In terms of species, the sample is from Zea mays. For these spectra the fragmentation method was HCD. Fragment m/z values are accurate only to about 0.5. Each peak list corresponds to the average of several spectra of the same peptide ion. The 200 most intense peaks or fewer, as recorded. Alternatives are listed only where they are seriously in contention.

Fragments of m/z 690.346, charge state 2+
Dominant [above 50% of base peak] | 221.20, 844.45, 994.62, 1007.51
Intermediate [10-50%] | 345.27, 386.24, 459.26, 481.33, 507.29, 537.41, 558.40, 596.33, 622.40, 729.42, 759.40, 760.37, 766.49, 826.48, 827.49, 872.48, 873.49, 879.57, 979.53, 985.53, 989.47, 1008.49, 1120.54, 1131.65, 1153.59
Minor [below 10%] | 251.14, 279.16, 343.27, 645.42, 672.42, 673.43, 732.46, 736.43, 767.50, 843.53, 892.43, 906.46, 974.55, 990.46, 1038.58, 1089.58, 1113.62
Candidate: TFHDLDDYLLK (prob. 0.99)
Modified residues: none
Elemental formula: C64H94N14O20
Share of listed intensity explained: 62%
Backbone bonds with an ion: 8 of 10
Residues the ladder does not order: T1-F2, L10-K11
Fragment matches: 221.20 a2; 386.24 b3; 596.33 b5-H2O; 729.42 b6; 766.49 y6; 767.50 y6 iso1; 826.48 b7-H2O; 844.45 b7; 879.57 y7; 979.53 a8; 989.47 b8-H2O; 990.46 b8-H2O iso1; 994.62 y8; 1007.51 b8; 1008.49 b8 iso1; 1113.62 y9-H2O; 1120.54 b9; 1131.65 y9